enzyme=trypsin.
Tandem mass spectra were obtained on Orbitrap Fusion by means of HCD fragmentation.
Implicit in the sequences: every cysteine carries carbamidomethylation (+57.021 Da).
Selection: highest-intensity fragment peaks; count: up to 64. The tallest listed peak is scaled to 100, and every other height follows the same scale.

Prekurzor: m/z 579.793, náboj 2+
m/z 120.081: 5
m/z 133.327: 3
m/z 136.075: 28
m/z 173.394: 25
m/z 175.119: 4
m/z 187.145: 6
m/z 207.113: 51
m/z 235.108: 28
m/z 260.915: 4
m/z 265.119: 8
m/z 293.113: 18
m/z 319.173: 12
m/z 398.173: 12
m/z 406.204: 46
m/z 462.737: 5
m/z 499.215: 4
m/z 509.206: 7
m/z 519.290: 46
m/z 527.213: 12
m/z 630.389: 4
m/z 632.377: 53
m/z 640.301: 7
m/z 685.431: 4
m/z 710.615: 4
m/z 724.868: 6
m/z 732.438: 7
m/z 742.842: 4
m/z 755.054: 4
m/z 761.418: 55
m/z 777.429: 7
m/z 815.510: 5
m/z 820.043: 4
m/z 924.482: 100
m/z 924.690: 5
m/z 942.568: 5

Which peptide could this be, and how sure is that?
SFYELLSGSR
Confidence in the match: near certain
Alternatives: -

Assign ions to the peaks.
120.081 is immonium F | 136.075 is immonium Y | 175.119 is y1 | 207.113 is a2 | 235.108 is b2 | 265.119 is internal YE-CO | 293.113 is internal YE | 319.173 is y3 | 398.173 is b3 | 406.204 is y4 | 509.206 is b4-H2O | 519.290 is y5 | 527.213 is b4 | 632.377 is y6 | 640.301 is b5 | 761.418 is y7 | 924.482 is y8

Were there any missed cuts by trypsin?
None were missed.

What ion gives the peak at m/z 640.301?
That's b5 at m/z 640.301, in other words the first 5 residues (SFYEL), charge 1+.

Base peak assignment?
The identity of the m/z 924.482 peak is y8: the last 8 residues (YELLSGSR), charge 1+.

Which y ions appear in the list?
y1, y3, y4, y5, y6, y7 and y8.